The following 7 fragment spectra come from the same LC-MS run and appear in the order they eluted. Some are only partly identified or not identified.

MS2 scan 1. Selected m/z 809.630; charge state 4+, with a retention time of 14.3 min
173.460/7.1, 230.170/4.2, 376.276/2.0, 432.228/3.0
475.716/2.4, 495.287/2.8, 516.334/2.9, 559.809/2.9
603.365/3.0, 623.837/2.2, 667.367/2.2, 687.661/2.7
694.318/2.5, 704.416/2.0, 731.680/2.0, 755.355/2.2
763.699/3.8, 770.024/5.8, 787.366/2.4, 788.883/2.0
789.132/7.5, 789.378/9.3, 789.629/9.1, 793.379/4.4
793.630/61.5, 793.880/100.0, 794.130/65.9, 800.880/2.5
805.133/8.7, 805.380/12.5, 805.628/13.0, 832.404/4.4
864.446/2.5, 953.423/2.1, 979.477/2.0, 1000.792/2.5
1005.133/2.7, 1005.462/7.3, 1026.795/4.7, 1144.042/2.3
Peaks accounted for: 376.28 = y_1 +K[TMT6plex], 667.37 = y_4 +SGM[Oxidation], 432.23 = b_2 +[TMT6plex]-SD, 495.29 = b_5^2 +K[TMT6plex]AE, 559.81 = b_6^2 +E, 623.84 = b_7^2 +Q, 832.40 = b_10^2 +C[Carbamidomethyl]QE, 770.02 = b_15^3, 516.33 = y_3-CH4SO, 603.37 = y_4-CH4SO, 704.42 = y_5-CH4SO, 864.45 = y_6-CH4SO, 793.63 = parent-CH4SO^4, 805.13 = parent-H2O^4, 230.17 = whole tag, 793.88 = parent-CH4SO^4 13C, 794.13 = parent-CH4SO^4 13C2, 805.38 = parent-H2O^4 13C, 805.63 = parent-H2O^4 13C2
Matches:
* [TMT6plex]-SDK[TMT6plex]AEEQC[Carbamidomethyl]QEHQELDC[Carbamidomethyl]TSGM[Oxidation]K[TMT6plex] + a sodium ion in place of a proton (+21.982 Da) (site open)	toss-up

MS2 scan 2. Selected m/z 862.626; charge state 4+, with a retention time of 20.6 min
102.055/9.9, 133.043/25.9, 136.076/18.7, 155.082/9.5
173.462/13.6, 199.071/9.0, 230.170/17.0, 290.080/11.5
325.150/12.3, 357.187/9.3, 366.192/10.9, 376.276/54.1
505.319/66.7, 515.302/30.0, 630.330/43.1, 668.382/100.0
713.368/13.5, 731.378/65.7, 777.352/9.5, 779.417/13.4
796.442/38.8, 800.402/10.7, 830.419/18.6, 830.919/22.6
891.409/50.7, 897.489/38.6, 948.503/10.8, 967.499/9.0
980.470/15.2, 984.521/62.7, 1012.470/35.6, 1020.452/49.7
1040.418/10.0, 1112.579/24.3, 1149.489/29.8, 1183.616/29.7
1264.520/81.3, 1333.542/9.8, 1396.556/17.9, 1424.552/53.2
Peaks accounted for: 376.28 = y_1 +K[TMT6plex], 505.32 = y_2 +E, 668.38 = y_3 +Y, 796.44 = y_4 +Q, 897.49 = y_5 +T, 984.52 = y_6 +S, 1112.58 = y_7 +Q, 1183.62 = y_8 +A, 1012.47 = y_16^2, 515.30 = b_2 +[TMT6plex]-GK[Succinyl], 630.33 = b_3 +D, 731.38 = b_4 +T, 366.19 = b_4^2, 891.41 = b_5 +C[Carbamidomethyl], 1020.45 = b_6 +E, 1149.49 = b_7 +E, 1264.52 = b_8 +D, 1424.55 = b_9 +C[Carbamidomethyl], 779.42 = y_4-NH3, 967.50 = y_6-NH3, 980.47 = y_16-CH4SO^2, 713.37 = b_4-H2O, 357.19 = b_4-H2O^2, 1396.56 = a_9, 155.08 = PG internal, 290.08 = C[Carbamidomethyl]E internal, 102.06 = immonium E, 133.04 = immonium C(cam), 136.08 = immonium Y, 230.17 = whole tag
Matches:
* [TMT6plex]-GK[Succinyl]DTC[Carbamidomethyl]EEDC[Carbamidomethyl]PGSTM[Oxidation]GYMAQSTQYEK[TMT6plex]	toss-up
* [TMT6plex]-GK[Succinyl]DTC[Carbamidomethyl]EEDC[Carbamidomethyl]PGSTMGYM[Oxidation]AQSTQYEK[TMT6plex]	toss-up

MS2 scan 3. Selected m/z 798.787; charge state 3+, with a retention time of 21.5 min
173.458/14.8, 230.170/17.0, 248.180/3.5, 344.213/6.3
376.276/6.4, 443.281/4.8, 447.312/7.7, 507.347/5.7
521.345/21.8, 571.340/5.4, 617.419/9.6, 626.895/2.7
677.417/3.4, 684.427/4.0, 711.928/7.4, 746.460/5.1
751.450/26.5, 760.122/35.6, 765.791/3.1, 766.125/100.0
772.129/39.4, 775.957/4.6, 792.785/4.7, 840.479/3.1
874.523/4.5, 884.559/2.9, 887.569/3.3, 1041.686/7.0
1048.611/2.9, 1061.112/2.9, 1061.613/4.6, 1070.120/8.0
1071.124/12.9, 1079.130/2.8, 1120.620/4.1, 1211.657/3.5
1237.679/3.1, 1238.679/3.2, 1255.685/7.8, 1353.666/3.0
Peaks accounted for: 376.28 = y_1 +K[TMT6plex], 447.31 = y_2 +A, 617.42 = y_4 +GI, 746.46 = y_5 +E, 874.52 = y_6 +Q, 1353.67 = y_11, 344.21 = b_1 +[TMT6plex]-N, 443.28 = b_2 +V, 571.34 = b_3 +Q, 684.43 = b_4 +L, 1041.69 = b_5 +K[TMT6plex], 521.35 = b_5^2, 626.90 = b_8^2 +PGG, 677.42 = b_9^2 +T, 1255.69 = y_11-H3PO4, 711.93 = b_10-H3PO4^2, 775.96 = b_11-H3PO4^2, 840.48 = b_12-H3PO4^2, 766.13 = parent-H3PO4^3, 792.79 = parent-H2O^3, 230.17 = whole tag
Matches:
* [TMT6plex]-NVQLK[TMT6plex]PGGTS[Phospho]QEGIAK[TMT6plex]	very likely
Elemental formula: C93[13C]12H180N24[15N]3O33P

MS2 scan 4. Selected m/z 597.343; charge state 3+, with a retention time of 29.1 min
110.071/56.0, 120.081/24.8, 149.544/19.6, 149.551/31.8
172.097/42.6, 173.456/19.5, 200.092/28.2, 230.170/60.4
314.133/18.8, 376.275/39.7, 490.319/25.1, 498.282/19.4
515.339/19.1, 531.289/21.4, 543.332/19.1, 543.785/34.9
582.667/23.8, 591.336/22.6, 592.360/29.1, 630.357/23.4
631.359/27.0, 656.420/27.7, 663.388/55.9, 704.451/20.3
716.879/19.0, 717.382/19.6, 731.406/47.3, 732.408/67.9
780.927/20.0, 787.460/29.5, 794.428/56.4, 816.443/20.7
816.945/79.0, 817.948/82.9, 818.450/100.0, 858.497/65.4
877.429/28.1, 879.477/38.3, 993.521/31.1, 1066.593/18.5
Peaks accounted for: 376.28 = y_1 +K[TMT6plex], 490.32 = y_2 +N, 704.45 = y_4 +LT, 515.34 = b_3 +[TMT6plex]-TLA, 591.34 = parent-H2O^3, 120.08 = immonium F, 230.17 = whole tag
Matches:
* [TMT6plex]-TLAFTSVDLTNK[TMT6plex] plus a sodium ion in place of a proton (+21.982 Da), site not determined	toss-up

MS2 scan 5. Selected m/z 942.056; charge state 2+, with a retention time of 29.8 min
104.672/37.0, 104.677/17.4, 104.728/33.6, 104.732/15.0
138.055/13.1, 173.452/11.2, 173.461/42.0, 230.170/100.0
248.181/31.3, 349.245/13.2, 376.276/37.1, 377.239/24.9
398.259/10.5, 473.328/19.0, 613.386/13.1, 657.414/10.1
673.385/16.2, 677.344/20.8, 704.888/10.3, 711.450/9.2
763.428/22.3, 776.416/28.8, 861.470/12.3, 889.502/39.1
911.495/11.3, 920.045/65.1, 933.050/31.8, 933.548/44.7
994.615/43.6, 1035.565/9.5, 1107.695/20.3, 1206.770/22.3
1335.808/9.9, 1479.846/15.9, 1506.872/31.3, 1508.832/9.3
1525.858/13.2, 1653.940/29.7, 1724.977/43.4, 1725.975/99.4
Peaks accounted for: -
Matches: none found

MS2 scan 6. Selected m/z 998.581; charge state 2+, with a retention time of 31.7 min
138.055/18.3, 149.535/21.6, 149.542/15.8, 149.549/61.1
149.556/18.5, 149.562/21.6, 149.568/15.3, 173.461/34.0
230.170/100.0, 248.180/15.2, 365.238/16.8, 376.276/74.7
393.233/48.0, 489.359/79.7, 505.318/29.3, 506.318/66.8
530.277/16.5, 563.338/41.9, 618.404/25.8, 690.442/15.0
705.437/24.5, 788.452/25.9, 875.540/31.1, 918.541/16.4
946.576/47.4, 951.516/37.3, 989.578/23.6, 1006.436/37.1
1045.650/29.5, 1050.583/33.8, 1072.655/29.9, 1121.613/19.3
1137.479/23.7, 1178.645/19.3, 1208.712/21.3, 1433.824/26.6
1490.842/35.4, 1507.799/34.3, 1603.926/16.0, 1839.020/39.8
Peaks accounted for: 376.28 = y_1 +K[TMT6plex], 489.36 = y_2 +L, 705.44 = y_4 +TN[Deamidated], 875.54 = y_6 +GI, 946.58 = y_7 +A, 1045.65 = y_8 +V, 1208.71 = y_9 +Y, 1433.82 = y_11 +PQ, 1490.84 = y_12 +G, 1603.93 = y_13 +L, 393.23 = b_1 +[TMT6plex]-Y, 506.32 = b_2 +L, 563.34 = b_3 +G, 788.45 = b_5 +PQ, 951.52 = b_6 +Y, 1050.58 = b_7 +V, 1121.61 = b_8 +A, 1178.65 = b_9 +G, 1507.80 = b_12 +ITN[Deamidated], 365.24 = a_1, 989.58 = parent-H2O^2, 230.17 = whole tag
Matches:
* [TMT6plex]-YLGPQYVAGITN[Deamidated]LK[TMT6plex]	near certain
Elemental formula: C88[13C]8H152N18[15N]2O25

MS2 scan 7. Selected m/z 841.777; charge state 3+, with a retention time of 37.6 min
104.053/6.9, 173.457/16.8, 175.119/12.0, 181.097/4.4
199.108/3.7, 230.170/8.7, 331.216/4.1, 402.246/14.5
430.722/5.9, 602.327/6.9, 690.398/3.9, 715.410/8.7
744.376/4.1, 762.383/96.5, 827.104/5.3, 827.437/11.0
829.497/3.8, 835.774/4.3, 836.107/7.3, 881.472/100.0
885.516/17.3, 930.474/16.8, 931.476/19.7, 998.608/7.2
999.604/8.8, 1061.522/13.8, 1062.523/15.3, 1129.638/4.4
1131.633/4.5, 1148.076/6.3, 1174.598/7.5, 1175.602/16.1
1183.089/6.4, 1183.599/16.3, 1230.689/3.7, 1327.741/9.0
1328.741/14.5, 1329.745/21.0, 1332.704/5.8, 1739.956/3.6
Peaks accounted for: -
Matches: unidentified

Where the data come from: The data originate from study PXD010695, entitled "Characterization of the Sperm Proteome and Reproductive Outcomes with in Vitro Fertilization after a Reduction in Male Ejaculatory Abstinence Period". This one is from Homo sapiens. The study asks why semen from a short ejaculatory abstinence gives better sperm quality and IVF outcomes. Normal men gave a semen sample after 3–7 days of abstinence and a second one after 1–3 hours, and sperm proteomes and protein lysine modifications were compared between the two abstinence periods. Recorded for this sample: material: sperm from semen; clinical group: normal. The proteins were cleaved with trypsin. Fragment spectra were generated by HCD and measured on Orbitrap Fusion.